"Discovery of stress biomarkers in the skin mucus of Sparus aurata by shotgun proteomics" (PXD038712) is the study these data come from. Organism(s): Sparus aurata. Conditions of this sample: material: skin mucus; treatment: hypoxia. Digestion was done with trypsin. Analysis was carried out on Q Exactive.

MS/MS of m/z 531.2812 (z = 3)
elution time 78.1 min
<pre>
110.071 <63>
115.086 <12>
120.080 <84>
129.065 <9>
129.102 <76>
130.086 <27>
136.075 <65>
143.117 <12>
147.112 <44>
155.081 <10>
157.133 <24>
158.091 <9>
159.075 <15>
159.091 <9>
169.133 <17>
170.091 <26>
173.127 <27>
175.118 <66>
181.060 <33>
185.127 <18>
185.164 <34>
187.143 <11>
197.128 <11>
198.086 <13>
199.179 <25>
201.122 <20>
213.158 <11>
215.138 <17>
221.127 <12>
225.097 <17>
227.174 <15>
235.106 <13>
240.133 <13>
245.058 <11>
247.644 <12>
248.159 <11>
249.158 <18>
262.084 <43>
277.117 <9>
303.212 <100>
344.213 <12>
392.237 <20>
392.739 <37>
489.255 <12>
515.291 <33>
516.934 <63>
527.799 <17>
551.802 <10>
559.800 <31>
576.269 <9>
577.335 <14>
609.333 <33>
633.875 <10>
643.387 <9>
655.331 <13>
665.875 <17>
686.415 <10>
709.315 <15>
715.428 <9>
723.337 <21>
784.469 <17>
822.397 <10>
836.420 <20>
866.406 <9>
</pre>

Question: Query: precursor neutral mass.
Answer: The neutral mass is 1590.822 Da, from (m/z − 1.00728) × 3.

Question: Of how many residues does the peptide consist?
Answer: Number of residues: 13.

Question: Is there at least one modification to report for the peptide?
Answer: Yes, specifically oxidation on M2 and oxidation on M7.

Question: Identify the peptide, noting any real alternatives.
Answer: NM[Oxidation]LVSLM[Oxidation]QKPDKR
Match probability: 0.99

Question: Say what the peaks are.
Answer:
158.091	y1-NH3
175.118	y1
198.086	b2-CH4SO
245.058	b2-NH3
262.084	b2
303.212	y2
515.291	y4
527.799	y9-CH4SO++
559.800	y9++
577.335	y10-CH4SO++
609.333	y10++
633.875	y11-CH4SO++
643.387	y5
665.875	y11++